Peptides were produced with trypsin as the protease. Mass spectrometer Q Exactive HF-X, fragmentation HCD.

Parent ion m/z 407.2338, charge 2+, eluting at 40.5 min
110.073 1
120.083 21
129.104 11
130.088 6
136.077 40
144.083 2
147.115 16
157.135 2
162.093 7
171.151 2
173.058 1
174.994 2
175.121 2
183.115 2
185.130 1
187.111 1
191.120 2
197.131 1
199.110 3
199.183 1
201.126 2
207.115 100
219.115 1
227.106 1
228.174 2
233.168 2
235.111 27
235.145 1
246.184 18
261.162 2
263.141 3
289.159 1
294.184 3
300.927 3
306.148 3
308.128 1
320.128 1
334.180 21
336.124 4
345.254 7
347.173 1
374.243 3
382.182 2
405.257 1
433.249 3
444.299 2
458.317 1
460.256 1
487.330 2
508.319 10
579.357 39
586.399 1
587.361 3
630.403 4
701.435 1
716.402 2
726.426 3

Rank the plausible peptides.
SFAYVVK
Match confidence: 99%

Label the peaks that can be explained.
120.08: F immonium; 129.10: y1-H2O; 130.09: y1-NH3; 136.08: Y immonium; 147.12: y1; 191.12: int(FA-CO); 207.12: a2; 219.12: int(FA); 228.17: y2-H2O; 235.11: b2; 235.15: int(YV-CO); 246.18: y2; 263.14: int(YV); 306.15: b3; 334.18: int(AYV); 345.25: y3; 382.18: int(FAY); 433.25: int(AYVV); 508.32: y4; 579.36: y5; 726.43: y6

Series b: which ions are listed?
b2 and b3.